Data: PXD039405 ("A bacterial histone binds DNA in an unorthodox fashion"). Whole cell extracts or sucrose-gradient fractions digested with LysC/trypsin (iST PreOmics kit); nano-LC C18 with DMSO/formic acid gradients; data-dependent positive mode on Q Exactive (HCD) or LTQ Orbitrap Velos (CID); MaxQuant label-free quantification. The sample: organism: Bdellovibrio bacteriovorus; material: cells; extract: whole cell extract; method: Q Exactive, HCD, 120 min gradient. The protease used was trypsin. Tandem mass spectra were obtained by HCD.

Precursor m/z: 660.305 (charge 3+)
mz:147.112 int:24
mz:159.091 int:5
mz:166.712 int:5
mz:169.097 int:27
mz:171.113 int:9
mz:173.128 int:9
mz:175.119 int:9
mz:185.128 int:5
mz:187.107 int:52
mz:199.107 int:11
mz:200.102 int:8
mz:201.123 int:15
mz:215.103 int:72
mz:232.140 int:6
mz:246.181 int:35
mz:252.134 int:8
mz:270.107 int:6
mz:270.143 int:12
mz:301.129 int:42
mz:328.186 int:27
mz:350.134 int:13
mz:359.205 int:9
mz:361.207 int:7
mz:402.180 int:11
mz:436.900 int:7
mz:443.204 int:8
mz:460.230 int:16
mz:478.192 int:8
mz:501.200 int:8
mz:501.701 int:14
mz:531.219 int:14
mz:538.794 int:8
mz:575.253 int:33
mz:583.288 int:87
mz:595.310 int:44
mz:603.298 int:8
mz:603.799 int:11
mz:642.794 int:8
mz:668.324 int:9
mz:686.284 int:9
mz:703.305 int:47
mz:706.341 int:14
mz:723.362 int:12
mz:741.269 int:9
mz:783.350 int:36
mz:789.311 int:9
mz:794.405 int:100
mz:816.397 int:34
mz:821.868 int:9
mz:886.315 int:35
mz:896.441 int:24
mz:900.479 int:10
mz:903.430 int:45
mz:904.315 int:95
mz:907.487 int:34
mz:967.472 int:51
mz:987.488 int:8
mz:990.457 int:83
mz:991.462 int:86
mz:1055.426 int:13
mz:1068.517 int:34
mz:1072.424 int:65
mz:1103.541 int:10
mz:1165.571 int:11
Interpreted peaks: [(147.11, "y1"), (246.18, "y2"), (361.21, "y3"), (595.31, "y5"), (723.36, "y6"), (794.41, "y7"), (907.49, "y8"), (301.13, "b2"), (402.18, "b3"), (531.22, "b4"), (789.31, "b6"), (904.32, "b7"), (501.20, "b8²⁺"), (1072.42, "b9"), (706.34, "y6-NH3"), (886.32, "b7-H2O"), (350.13, "int. SFD"), (478.19, "int. QSFD")]
Best hit: YHTEEEDPALAQSFDVK, very high, 99%
Monoisotopic mass: 1977.8956 Da | Bonds covered: 13 of 16 | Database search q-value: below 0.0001 | From protein: FecR protein domain-containing protein (B9G79_13075, A0A1Z3NAD9) | Taxon: Bdellovibrio bacteriovorus | Precursor neutral mass: 1977.893 Da